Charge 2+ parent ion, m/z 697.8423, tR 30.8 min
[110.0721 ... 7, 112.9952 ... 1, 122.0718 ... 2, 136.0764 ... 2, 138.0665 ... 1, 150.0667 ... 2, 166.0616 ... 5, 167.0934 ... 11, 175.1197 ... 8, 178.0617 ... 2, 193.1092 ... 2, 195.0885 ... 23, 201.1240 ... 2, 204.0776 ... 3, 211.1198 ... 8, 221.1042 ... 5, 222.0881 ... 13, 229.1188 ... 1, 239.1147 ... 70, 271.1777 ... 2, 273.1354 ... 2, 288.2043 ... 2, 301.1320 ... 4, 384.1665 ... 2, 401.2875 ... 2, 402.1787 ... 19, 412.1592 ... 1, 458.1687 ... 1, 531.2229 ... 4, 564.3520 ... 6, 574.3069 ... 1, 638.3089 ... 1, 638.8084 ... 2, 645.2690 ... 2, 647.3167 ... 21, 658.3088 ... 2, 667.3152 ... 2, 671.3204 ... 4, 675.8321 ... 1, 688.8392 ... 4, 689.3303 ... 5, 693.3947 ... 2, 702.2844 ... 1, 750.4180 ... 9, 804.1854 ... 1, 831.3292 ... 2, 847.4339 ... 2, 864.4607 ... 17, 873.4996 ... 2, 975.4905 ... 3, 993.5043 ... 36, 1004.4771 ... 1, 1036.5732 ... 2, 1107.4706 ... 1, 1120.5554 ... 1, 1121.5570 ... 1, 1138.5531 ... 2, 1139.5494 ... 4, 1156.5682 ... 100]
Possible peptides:
1. THYENGEYIIR (99%)
Modified residues: none
Precursor error: +5.3 ppm
Explained intensity: 80%
Cleavages seen: 10 of 10
Protein's organism: Homo sapiens
Order not fixed by the main ion series: none
Annotation:
1156.5682  y9
239.1147  b2
993.5043  y8
647.3167  y10²⁺
402.1787  b3
864.4607  y7
750.4180  y6
175.1197  y1
211.1198  a2
110.0721  imm(H)
564.3520  y4
689.3303  prec-NH3²⁺
221.1042  b2-H2O
1139.5494  y9-NH3
688.8392  prec-H2O²⁺
301.1320  int. HY
531.2229  b4
975.4905  y8-H2O
384.1665  b3-H2O
136.0764  imm(Y)
847.4339  y7-NH3
401.2875  y3
693.3947  y5
273.1354  int. HY-CO
645.2690  b5
1138.5531  y9-H2O
831.3292  b7
288.2043  y2
271.1777  y2-NH3
638.8084  y10-NH3²⁺
702.2844  b6
1107.4706  b9
638.3089  y10-H2O²⁺

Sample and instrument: The biological source of the sample is Homo sapiens. Fragmented using HCD.